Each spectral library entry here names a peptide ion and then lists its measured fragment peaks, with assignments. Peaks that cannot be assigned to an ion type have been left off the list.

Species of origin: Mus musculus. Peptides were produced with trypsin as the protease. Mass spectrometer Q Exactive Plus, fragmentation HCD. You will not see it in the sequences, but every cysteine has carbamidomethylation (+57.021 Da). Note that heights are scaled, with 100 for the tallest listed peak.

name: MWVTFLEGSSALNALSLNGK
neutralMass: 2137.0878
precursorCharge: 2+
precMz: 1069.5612
mz: [318.126,1231.664,290.131,518.298,579.313,1360.706,1473.791,1342.713,159.091,318.176,1087.608,1456.760,816.460,1721.923,631.379,702.417,147.113,417.194,929.536,249.123,500.232,1174.640,221.128]
rel_int: [100.0,75.6,62.9,60.4,51.2,47.0,41.0,35.0,35.0,33.0,31.3,30.0,29.2,26.0,24.4,23.7,22.5,22.5,22.2,19.8,19.3,19.2,18.9]
annotation: ["b2","y13","a2","y5","y12-NH3 2+","y14","y15","y14-H2O","imm. W","y3","y11","y15-NH3","y8","y17","y6","y7","y1","b3","y9","int(TF)","b4-H2O","y12","int(TF-CO)"]
Probability correct: 0.90